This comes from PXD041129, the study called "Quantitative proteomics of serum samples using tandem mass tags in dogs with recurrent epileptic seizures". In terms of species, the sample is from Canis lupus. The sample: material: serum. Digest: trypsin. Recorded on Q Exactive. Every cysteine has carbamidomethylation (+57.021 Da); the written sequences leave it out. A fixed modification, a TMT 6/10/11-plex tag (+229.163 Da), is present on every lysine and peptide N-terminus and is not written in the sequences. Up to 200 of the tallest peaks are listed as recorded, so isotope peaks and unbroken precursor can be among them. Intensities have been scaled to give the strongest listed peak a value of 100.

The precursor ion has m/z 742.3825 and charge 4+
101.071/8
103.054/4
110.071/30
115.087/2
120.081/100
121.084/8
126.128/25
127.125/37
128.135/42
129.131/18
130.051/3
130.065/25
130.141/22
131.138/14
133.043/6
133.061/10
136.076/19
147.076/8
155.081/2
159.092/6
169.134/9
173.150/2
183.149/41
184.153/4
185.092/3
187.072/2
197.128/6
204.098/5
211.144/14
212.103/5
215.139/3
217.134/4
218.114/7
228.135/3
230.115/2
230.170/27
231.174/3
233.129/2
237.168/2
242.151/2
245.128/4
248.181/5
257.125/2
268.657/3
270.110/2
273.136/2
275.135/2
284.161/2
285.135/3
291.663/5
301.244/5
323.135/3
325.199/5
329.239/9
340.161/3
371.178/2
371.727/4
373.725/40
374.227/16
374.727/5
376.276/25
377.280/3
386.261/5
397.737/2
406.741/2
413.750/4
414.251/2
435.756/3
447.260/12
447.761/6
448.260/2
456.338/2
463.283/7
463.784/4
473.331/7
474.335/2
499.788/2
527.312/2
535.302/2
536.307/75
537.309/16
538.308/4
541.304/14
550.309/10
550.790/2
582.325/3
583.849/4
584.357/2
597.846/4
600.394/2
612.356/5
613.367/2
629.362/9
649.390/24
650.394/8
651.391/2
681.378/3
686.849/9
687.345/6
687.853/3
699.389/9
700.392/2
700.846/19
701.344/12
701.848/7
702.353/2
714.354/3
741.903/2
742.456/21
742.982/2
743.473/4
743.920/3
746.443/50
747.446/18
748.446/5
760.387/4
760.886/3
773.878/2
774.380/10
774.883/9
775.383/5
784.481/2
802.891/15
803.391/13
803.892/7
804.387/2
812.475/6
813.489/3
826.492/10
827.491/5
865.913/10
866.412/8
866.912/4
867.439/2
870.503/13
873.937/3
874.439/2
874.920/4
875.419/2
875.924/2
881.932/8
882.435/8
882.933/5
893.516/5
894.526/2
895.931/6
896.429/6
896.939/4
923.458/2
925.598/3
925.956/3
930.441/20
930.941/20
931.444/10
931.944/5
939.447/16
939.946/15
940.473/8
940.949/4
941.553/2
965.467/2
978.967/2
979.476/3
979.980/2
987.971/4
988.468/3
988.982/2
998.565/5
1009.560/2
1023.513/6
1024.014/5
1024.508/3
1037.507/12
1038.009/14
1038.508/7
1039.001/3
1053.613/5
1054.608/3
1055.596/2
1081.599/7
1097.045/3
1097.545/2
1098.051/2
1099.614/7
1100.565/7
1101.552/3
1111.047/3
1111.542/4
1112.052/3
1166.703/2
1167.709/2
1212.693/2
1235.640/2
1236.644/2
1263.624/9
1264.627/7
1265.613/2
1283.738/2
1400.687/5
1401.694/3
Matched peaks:
376.276	y1
536.307	y2
268.657	y2^2
649.390	y3
325.199	y3^2
746.443	y4
373.725	y4^2
893.516	y5
447.260	y5^2
329.239	b1
386.261	b2
612.356	b4
699.389	b5
812.475	b6
1100.565	b8
1263.624	b9
1400.687	b10
700.846	b10^2
774.380	b11^2
802.891	b12^2
895.931	b13^2
939.447	b14^2
987.971	b15^2
1037.507	b16^2
1111.047	b17^2
681.378	b5-H2O
930.441	b14-H2O^2
978.967	b15-H2O^2
301.244	a1
584.357	a4
784.481	a6
155.081	GP internal
169.134	PV-CO internal
183.149	PI-CO internal
185.092	SP internal
197.128	PV internal
211.144	PI internal
217.134	FP-CO internal
242.151	IQ internal
245.128	FP internal
284.161	SPV internal
285.135	HF internal
371.178	PIC internal
101.071	Q immonium
110.071	H immonium
120.081	F immonium
133.043	C(cam) immonium
136.076	Y immonium
159.092	W immonium
230.170	tag ion
126.128	tag reporter
127.125	tag reporter
128.135	tag reporter
129.131	tag reporter
130.141	tag reporter
131.138	tag reporter
121.084	F immonium+i
184.153	PI-CO internal+i
231.174	tag ion+i
374.227	y4^2+i
374.727	y4^2+2i
377.280	y1+i
447.761	y5^2+i
448.260	y5^2+2i
537.309	y2+i
538.308	y2+2i
650.394	y3+i
651.391	y3+2i
700.392	b5+i
701.344	b10^2+i
701.848	b10^2+2i
702.353	b10^2+3i
747.446	y4+i
748.446	y4+2i
774.883	b11^2+i
775.383	b11^2+2i
803.391	b12^2+i
803.892	b12^2+2i
804.387	b12^2+3i
894.526	y5+i
896.429	b13^2+i
896.939	b13^2+2i
930.941	b14-H2O^2+i
931.444	b14-H2O^2+2i
931.944	b14-H2O^2+3i
939.946	b14^2+i
979.476	b15-H2O^2+i
979.980	b15-H2O^2+2i
988.468	b15^2+i
1038.009	b16^2+i
1038.508	b16^2+2i
1039.001	b16^2+3i
1111.542	b17^2+i
1112.052	b17^2+2i
1264.627	b9+i
1401.694	b10+i
Interpretation: VGPESIQCYHFGWSPVFPICK 0.99
Modifications: only the fixed ones; Protein match: Complement factor H (CFH, A0A8C0S2A6); Order not shown by the fragments: P3-E4, Q7-C8